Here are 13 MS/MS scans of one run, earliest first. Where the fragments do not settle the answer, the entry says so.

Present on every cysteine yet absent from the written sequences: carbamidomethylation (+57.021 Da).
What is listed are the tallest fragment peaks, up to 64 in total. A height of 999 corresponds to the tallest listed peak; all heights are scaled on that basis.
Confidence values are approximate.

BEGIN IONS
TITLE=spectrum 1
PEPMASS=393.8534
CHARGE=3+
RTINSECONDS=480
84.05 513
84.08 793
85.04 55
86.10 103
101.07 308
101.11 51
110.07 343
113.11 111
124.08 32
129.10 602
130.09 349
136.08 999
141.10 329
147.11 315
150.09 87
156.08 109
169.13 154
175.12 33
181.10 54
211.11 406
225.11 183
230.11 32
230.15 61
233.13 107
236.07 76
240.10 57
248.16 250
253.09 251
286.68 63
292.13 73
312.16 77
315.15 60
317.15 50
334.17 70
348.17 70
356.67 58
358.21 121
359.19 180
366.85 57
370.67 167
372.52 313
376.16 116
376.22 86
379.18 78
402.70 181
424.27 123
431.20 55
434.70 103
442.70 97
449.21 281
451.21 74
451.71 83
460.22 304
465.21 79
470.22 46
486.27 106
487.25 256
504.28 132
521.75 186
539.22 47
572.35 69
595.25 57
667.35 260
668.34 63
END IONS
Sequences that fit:
1. M[Oxidation]LDHYQQTK - 99%
Fragment assignments:
136.08 → imm. Y
84.08 → imm. K-NH3
129.10 → y1-H2O
84.05 → imm. Q-NH3
130.09 → y1-NH3
110.07 → imm. H
147.11 → y1
372.52 → parent-CH4SO+++
101.07 → imm. Q
460.22 → y7++
449.21 → b4-CH4SO
487.25 → y4-NH3
248.16 → y2
402.70 → y6++
359.19 → y3-NH3
504.28 → y4
358.21 → y3-H2O
233.13 → a2
486.27 → y4-H2O
86.10 → imm. L/I
376.22 → y3
451.71 → y7-NH3++
312.16 → b3-CH4SO
451.21 → y7-H2O++
334.17 → y5++
230.15 → y2-H2O
101.11 → imm. K

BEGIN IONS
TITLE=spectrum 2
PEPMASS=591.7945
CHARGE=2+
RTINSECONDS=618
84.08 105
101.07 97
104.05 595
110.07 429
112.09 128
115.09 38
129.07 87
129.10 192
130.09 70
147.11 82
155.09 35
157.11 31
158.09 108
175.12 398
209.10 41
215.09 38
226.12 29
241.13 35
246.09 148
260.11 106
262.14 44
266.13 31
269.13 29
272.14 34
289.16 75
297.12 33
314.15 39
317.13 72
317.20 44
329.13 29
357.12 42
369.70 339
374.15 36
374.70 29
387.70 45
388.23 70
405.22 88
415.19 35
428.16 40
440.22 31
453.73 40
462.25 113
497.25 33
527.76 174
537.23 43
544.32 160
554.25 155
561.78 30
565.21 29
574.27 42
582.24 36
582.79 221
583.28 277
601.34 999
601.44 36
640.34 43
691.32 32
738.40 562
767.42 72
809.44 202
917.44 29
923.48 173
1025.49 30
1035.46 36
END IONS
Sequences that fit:
1. GAMNAHGGVVNR - 99%
Fragment assignments:
601.34 → y6
104.05 → imm. M
738.40 → y7
110.07 → imm. H
175.12 → y1
369.70 → y7++
583.28 → parent-NH3++
582.79 → parent-H2O++
809.44 → y8
527.76 → y10++
923.48 → y9
544.32 → y5
554.25 → a6
246.09 → int. MN
112.09 → imm. R-NH3
462.25 → y9++
158.09 → y1-NH3
260.11 → b3
101.07 → a2
405.22 → y8++
129.07 → b2
289.16 → y2
317.13 → int. AMN
388.23 → y3
357.12 → b4-NH3
209.10 → int. AH
453.73 → y9-NH3++
428.16 → b5-NH3
374.15 → b4
582.24 → b6
272.14 → y2-NH3
266.13 → int. AHG
157.11 → y1-H2O
565.21 → b6-NH3

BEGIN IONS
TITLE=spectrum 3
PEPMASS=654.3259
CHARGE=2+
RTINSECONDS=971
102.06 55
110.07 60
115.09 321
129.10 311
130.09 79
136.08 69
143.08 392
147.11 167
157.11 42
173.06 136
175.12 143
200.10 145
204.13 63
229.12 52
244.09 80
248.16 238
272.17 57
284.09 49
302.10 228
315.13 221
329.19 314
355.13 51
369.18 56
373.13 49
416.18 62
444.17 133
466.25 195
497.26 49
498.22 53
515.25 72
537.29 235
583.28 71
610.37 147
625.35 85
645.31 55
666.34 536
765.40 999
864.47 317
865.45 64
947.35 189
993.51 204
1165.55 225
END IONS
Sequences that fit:
1. AAGDEVVEAHGPR - 90%
Fragment assignments:
765.40 → y7
666.34 → y6
143.08 → b2
115.09 → a2
864.47 → y8
329.19 → y3
537.29 → y5
302.10 → int. GDE
1165.55 → y11
315.13 → b4
993.51 → y9
466.25 → y4
200.10 → b3
175.12 → y1
173.06 → int. GD
444.17 → b5
244.09 → int. AGD
583.28 → y11++
416.18 → a5
110.07 → imm. H
272.17 → y2
102.06 → imm. E
645.31 → parent-H2O++
229.12 → int. EV
373.13 → int. AGDE
497.26 → y9++
284.09 → int. GDE-H2O
157.11 → y1-H2O

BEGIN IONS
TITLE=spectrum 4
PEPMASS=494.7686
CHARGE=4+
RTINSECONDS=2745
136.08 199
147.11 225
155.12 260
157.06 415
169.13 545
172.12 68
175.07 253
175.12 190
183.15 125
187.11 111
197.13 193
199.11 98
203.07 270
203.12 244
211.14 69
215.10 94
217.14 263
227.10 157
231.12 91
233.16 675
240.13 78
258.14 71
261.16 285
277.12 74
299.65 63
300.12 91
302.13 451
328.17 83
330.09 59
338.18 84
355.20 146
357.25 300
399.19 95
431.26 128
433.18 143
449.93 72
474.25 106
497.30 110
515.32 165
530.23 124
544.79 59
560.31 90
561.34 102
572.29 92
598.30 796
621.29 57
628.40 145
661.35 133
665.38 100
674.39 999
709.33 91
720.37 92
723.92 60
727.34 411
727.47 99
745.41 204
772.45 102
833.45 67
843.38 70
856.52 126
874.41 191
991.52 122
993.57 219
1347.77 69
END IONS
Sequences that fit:
1. SDVMPVPEKHEVLGTPIK - 99%
Fragment assignments:
674.39 → y12++
302.13 → b3
357.25 → y3
203.07 → b2
175.07 → a2
147.11 → y1
993.57 → y9
515.32 → y5
355.20 → int. PEK
628.40 → y6
433.18 → b4
856.52 → y8
530.23 → b5
561.34 → y10++
772.45 → y14++
665.38 → y12-H2O++
727.47 → y7
720.37 → int. PEKHEV
328.17 → int. VMP
449.93 → y12+++
1347.77 → y12
723.92 → y13++

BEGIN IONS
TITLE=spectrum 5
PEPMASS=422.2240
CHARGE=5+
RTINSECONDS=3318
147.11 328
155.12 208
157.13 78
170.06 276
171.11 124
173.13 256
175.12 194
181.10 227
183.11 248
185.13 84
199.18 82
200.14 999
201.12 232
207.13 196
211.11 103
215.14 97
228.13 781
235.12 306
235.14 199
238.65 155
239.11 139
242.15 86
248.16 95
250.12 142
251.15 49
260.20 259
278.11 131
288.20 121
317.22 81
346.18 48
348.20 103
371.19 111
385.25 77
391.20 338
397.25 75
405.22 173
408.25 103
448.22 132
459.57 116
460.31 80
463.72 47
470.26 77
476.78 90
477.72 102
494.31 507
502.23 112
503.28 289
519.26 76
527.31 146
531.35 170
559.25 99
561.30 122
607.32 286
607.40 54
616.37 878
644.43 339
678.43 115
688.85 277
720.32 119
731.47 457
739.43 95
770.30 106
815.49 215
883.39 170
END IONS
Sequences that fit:
1. INYLGAVYCTHHALPHLK - 50%
2. INYLGAVYCTHHALPHIK - 50%
The sequence fits with Ile and with Leu.
Fragment assignments, assuming the first:
200.14 → a2
228.13 → b2
494.31 → y4
391.20 → b3
147.11 → y1
235.12 → int. PH
607.32 → y10++
688.85 → y11++
260.20 → y2
815.49 → y7
207.13 → int. PH-CO
405.22 → y10+++
527.31 → y9++
250.12 → int. NY-CO
239.11 → int. TH
448.22 → int. NYLG
278.11 → int. NY
171.11 → int. LG
561.30 → b5
459.57 → y11+++
678.43 → y6
408.25 → y7++
211.11 → b2-NH3
348.20 → int. LPH
476.78 → y8++
242.15 → int. LGA
185.13 → int. AL
157.13 → int. AL-CO
397.25 → y3
607.40 → y5
251.15 → int. HL
Probable second peptide in the scan: LSLALVTK [z=2] - b2 201.12, y2 248.16, b4 385.25, y4 460.31, y5 531.35, y6 644.43, y7 731.47

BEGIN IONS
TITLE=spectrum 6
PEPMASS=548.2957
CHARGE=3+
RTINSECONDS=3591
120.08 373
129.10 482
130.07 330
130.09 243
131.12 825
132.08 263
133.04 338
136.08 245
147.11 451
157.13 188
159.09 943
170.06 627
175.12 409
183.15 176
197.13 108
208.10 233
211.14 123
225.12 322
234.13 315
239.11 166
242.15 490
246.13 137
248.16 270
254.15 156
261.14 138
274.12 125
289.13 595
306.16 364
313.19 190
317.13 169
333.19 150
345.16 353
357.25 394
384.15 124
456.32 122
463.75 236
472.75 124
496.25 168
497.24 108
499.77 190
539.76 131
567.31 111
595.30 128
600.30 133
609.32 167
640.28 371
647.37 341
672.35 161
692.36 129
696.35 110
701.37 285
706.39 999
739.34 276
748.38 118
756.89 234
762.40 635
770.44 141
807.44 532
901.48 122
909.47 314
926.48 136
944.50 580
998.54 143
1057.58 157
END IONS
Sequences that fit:
1. LQALCIHTPLYGTR - 99%
Fragment assignments:
706.39 → y6
944.50 → y8
807.44 → y7
242.15 → b2
175.12 → y1
345.16 → int. ALC
133.04 → imm. C(cam)
225.12 → b2-NH3
701.37 → y12++
136.08 → imm. Y
463.75 → y8-H2O++
756.89 → y13-NH3++
313.19 → b3
496.25 → y4
609.32 → y10++
1057.58 → y9
333.19 → y3
926.48 → y8-H2O
600.30 → y10-H2O++
692.36 → y12-H2O++
472.75 → y8++

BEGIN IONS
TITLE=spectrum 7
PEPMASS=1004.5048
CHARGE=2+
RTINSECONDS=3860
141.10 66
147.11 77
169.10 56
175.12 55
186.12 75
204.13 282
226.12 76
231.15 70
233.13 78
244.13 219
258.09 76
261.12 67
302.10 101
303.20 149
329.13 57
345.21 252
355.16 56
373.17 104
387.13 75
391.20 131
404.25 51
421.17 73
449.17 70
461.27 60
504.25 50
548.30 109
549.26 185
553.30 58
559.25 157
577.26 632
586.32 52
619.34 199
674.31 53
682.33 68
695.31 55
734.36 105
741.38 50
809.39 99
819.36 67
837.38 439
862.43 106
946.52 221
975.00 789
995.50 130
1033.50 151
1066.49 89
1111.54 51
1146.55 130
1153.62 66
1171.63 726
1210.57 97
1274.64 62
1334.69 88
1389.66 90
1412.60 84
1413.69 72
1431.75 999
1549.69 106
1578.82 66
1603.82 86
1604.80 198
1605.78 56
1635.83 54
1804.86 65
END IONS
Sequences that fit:
1. KDEGFPYPVLQDASGTVGK - 99%
Fragment assignments:
1431.75 → y14
1171.63 → y12
577.26 → b5
837.38 → b7
204.13 → y2
244.13 → b2
619.34 → y7
549.26 → a5
559.25 → b5-H2O
1033.50 → b9
303.20 → y3
995.50 → parent-H2O++
548.30 → y6
862.43 → y9
734.36 → y8
373.17 → b3
302.10 → int. DEG
1389.66 → b12
1334.69 → y13
233.13 → int. PY-CO
147.11 → y1
226.12 → b2-H2O
186.12 → y2-H2O
449.17 → int. DEGF
819.36 → b7-H2O
261.12 → int. PY
1153.62 → y12-H2O
1578.82 → y15
1804.86 → b17
1274.64 → b11
461.27 → y5
553.30 → int. PVLQD
355.16 → b3-H2O
1635.83 → y16
674.31 → b6
586.32 → y12++
404.25 → y4

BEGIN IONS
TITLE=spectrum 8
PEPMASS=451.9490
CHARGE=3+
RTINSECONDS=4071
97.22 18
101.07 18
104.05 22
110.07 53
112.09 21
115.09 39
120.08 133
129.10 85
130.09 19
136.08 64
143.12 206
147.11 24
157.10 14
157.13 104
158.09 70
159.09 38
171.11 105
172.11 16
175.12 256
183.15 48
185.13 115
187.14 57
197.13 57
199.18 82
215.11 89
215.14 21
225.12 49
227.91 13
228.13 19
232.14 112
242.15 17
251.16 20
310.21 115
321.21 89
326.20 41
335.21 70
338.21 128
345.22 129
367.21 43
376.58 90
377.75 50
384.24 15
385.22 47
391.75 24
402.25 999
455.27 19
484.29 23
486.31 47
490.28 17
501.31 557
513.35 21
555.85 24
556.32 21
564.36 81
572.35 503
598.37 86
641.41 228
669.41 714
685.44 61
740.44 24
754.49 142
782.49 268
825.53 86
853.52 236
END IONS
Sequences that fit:
1. GRITIGALAVGLGR - 99%
Fragment assignments:
402.25 → y4
669.41 → b7
501.31 → y5
572.35 → y6
782.49 → b8
175.12 → y1
853.52 → b9
641.41 → a7
143.12 → int. IG-CO
754.49 → a8
345.22 → y3
185.13 → int. AL
232.14 → y2
171.11 → int. IG
157.13 → int. AL-CO
215.11 → y2-NH3
598.37 → b6
825.53 → a9
129.10 → int. VG-CO
335.21 → b7++
158.09 → y1-NH3
685.44 → y7
187.14 → int. IT-CO
197.13 → int. IT-H2O
385.22 → y4-NH3
326.20 → b7-H2O++
391.75 → b8++
484.29 → y5-NH3
112.09 → imm. R-NH3
215.14 → int. IT
251.16 → y5++
228.13 → int. AVG
242.15 → int. IGA
384.24 → y4-H2O
157.10 → int. VG

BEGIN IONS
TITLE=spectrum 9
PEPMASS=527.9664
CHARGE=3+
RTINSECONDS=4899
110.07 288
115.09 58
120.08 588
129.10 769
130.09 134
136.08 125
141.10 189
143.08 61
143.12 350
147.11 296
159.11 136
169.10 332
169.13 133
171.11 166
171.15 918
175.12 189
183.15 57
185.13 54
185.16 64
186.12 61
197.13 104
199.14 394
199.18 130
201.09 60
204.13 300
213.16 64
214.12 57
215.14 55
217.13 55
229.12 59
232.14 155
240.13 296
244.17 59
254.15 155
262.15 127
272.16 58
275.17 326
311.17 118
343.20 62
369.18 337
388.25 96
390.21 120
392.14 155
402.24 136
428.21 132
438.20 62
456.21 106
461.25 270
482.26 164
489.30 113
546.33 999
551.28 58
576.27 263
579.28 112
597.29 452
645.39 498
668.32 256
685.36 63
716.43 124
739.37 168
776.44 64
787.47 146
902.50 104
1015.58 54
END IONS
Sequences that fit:
1. VVPAAELDAAVGTLAGK - 99%
Fragment assignments:
546.33 → y6
171.15 → a2
129.10 → y1-H2O
645.39 → y7
597.29 → int. PAAELD
199.14 → b2
369.18 → int. PAAE
275.17 → y3
204.13 → y2
147.11 → y1
240.13 → int. PAA
482.26 → int. PAAEL
254.15 → int. GTL-H2O
787.47 → y9
130.09 → y1-NH3
716.43 → y8
489.30 → y5
902.50 → y10
388.25 → y4
343.20 → int. GTLA
186.12 → y2-H2O
272.16 → int. GTL
1015.58 → y11

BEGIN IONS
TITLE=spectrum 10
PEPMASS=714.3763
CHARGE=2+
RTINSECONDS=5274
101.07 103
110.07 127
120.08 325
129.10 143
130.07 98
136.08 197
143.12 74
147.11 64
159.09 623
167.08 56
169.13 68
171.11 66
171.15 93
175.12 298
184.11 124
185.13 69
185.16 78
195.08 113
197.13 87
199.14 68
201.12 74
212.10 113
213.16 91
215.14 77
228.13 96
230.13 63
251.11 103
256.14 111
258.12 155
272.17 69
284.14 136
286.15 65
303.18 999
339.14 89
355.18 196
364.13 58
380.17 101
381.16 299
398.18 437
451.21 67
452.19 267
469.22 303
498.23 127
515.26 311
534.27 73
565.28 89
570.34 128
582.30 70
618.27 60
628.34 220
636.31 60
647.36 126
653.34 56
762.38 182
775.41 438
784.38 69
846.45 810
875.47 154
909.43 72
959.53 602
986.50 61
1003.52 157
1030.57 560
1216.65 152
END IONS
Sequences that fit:
1. NPWAIAFLPDQR - 99%
Fragment assignments:
303.18 → y2
846.45 → y7
159.09 → imm. W
959.53 → y8
1030.57 → y9
775.41 → y6
398.18 → b3
120.08 → imm. F
515.26 → y4
469.22 → b4
381.16 → b3-NH3
175.12 → y1
452.19 → b4-NH3
628.34 → y5
355.18 → int. PWA
258.12 → int. WA
1216.65 → y10
284.14 → int. PW
498.23 → y4-NH3
184.11 → a2
195.08 → b2-NH3
212.10 → b2
256.14 → int. PW-CO
101.07 → imm. Q
380.17 → b3-H2O
565.28 → b5-NH3
582.30 → b5
185.13 → int. AI
451.21 → b4-H2O
286.15 → y2-NH3
636.31 → b6-NH3
653.34 → b6

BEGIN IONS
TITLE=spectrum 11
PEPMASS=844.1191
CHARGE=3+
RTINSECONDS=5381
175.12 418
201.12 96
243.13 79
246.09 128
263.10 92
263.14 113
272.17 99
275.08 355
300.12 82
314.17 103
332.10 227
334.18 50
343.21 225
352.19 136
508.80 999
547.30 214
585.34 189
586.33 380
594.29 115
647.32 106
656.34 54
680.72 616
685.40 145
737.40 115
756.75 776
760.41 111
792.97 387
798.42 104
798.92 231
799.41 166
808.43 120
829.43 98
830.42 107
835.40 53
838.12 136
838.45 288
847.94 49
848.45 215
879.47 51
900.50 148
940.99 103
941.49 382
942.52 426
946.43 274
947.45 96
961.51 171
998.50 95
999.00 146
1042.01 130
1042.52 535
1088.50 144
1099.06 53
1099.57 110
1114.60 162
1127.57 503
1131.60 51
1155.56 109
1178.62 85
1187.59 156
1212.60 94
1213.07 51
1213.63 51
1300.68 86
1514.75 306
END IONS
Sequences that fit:
1. FDIDRPSDAAVLVDVTLRPAGFR - 90%
Fragment assignments:
508.80 → y9++
756.75 → y21+++
942.52 → y18++
175.12 → y1
792.97 → y15++
1514.75 → b14
838.45 → parent-NH3+++
946.43 → b8
547.30 → y5
1114.60 → y10-NH3
900.50 → y8-NH3
1088.50 → b10
838.12 → parent-H2O+++
594.29 → b11++
647.32 → b5
798.42 → b15-H2O++
314.17 → int. VDV
263.10 → b2
1178.62 → b22++
300.12 → int. PSD

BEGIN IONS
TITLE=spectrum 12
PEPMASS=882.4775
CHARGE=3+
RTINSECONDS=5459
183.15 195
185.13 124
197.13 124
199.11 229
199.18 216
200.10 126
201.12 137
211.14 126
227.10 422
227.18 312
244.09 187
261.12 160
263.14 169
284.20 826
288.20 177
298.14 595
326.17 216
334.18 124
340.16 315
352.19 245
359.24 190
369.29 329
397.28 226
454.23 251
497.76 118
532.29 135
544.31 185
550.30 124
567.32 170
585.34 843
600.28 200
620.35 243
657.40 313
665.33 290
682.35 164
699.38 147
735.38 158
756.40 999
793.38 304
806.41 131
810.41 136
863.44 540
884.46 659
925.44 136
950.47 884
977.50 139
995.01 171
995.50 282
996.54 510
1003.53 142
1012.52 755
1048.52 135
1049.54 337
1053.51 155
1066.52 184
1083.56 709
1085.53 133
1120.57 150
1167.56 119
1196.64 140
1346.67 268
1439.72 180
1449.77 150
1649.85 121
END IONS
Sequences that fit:
1. ILGLPYPGGQPIDQLAQQGNPEAIR - 99%
Fragment assignments:
756.40 → y7
585.34 → y5
284.20 → b3
1012.52 → y9
1083.56 → y10
884.46 → y8
298.14 → int. PEA
996.54 → b10
227.10 → int. PE
369.29 → a4
340.16 → int. PGGQ
657.40 → b6
227.18 → b2
995.50 → y9-NH3
454.23 → int. QPID
199.11 → int. PE-CO
397.28 → b4
199.18 → a2
326.17 → int. PID
600.28 → int. PYPGGQ
183.15 → int. LP-CO
359.24 → y3
244.09 → int. DQ
1066.52 → y10-NH3
1439.72 → y13
288.20 → y2
995.01 → y19++
567.32 → y5-H2O
682.35 → y6-NH3
261.12 → int. PY
1449.77 → b14
699.38 → y6
1196.64 → y11
211.14 → int. LP
200.10 → int. AQ
550.30 → int. PGGQPI
1649.85 → y15
497.76 → y9-H2O++
Probable second peptide in the scan: IAYQSFNLEMTPEAVSGADFQVAR [z=3] - b2 185.13, y5 620.35, y6 735.38, y8 863.44, y9 950.47, y10 1049.54, y11 1120.57, y13 1346.67

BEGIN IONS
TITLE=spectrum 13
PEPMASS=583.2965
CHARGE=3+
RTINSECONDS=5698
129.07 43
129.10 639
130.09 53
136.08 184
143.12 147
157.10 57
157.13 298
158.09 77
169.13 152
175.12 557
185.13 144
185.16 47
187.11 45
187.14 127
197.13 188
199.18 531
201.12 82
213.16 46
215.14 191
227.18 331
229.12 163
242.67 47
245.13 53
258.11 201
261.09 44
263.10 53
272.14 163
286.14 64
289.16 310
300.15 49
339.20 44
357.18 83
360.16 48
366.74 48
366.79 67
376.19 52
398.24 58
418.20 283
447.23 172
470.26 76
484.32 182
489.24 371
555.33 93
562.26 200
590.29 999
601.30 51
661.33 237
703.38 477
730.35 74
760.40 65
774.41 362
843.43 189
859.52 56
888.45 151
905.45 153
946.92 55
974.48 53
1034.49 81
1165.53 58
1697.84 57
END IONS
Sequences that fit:
1. ILAGEVMEMALTAENR - 99%
Fragment assignments:
590.29 → y5
175.12 → y1
199.18 → a2
703.38 → y6
489.24 → y4
774.41 → y7
227.18 → b2
289.16 → y2
157.13 → int. LA-CO
418.20 → y3
258.11 → int. AGE
215.14 → int. LT
843.43 → b8
197.13 → int. LT-H2O
229.12 → int. EV
272.14 → y2-NH3
905.45 → y8
185.13 → int. LA
187.14 → int. LT-CO
357.18 → int. AGEV
201.12 → int. EV-CO
1034.49 → y9
158.09 → y1-NH3
286.14 → int. GEV
1165.53 → y10
974.48 → b9
360.16 → int. EVM
261.09 → int. ME
129.07 → int. AG

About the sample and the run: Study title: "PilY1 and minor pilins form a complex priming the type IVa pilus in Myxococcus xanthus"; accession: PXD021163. The sample is from Myxococcus xanthus DK 1622. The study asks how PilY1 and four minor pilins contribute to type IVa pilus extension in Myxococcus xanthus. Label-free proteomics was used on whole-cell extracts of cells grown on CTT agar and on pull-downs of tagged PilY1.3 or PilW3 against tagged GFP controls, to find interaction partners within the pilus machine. Cells lysed in 2% SLS at 95 °C, reduced (TCEP), alkylated (iodoacetamide), acetone precipitated, trypsin digested, C18 desalted; nanoLC C18 120 min gradient on Q Exactive Plus, data-dependent MS/MS, label-free quantification (iBAQ). Conditions of this sample: strain: DK1622 derivative. Proteolysis was carried out with trypsin.